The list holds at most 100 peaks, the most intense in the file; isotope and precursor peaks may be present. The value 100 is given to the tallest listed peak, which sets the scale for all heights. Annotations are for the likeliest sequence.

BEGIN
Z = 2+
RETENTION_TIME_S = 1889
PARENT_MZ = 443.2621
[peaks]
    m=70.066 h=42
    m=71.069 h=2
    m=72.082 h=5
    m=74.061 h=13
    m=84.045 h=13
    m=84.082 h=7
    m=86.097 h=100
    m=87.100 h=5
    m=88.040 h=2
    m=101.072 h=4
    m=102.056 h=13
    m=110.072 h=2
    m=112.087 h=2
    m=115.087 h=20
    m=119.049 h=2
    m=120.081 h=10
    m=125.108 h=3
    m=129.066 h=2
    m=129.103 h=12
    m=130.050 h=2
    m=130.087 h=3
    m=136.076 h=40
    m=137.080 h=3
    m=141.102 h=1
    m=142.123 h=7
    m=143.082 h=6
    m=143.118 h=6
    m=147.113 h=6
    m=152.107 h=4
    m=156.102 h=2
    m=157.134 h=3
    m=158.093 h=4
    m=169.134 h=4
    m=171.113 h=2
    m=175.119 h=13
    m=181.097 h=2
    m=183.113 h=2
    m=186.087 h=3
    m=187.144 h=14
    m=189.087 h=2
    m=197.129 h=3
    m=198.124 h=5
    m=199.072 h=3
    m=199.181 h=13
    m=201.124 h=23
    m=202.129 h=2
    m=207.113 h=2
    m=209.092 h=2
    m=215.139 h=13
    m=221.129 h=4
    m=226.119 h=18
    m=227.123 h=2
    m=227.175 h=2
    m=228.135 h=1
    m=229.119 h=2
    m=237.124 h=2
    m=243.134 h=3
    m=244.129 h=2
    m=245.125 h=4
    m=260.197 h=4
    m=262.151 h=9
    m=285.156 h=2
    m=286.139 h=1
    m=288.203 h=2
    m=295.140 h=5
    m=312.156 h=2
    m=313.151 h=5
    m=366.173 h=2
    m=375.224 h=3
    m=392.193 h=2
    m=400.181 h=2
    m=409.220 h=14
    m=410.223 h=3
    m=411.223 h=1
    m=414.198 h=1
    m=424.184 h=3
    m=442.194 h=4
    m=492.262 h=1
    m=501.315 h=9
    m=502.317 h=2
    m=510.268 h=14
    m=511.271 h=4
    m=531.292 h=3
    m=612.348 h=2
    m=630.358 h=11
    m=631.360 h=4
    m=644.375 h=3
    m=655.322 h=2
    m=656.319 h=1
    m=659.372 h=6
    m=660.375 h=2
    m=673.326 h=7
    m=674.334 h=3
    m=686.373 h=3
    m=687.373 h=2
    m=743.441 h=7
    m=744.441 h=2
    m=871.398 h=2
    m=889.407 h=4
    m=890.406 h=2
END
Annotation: 72.082: immonium V, 84.045: immonium E-H2O, 86.097: immonium L/I, 87.100: immonium L/I isotope, 102.056: immonium E, 112.087: immonium R-NH3, 115.087: a2, 143.082: b2, 158.093: y1-NH3, 175.119: y1, 288.203: y2, 501.315: y4, 502.317: y4 isotope, 612.348: y5-H2O, 630.358: y5, 631.360: y5 isotope, 743.441: y6, 744.441: y6 isotope
First choice: AALENVLR (firm, 99%)
Chemical formula: C38H68N12O12 | Monoisotopic mass: 884.5080 Da | Explained intensity: 34% | Neutral mass: 884.510 Da
Further peaks fit a co-eluting peptide: LTPQSEYTFSR, 3+, precursor 443.56. Ions: 215.139: b2, 262.151: y2, 409.220: y3, 510.268: y4, 673.326: y5, 889.407: y7

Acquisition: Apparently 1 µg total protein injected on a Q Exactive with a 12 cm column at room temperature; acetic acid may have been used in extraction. Digestion protease: trypsin. Dissociation method: HCD.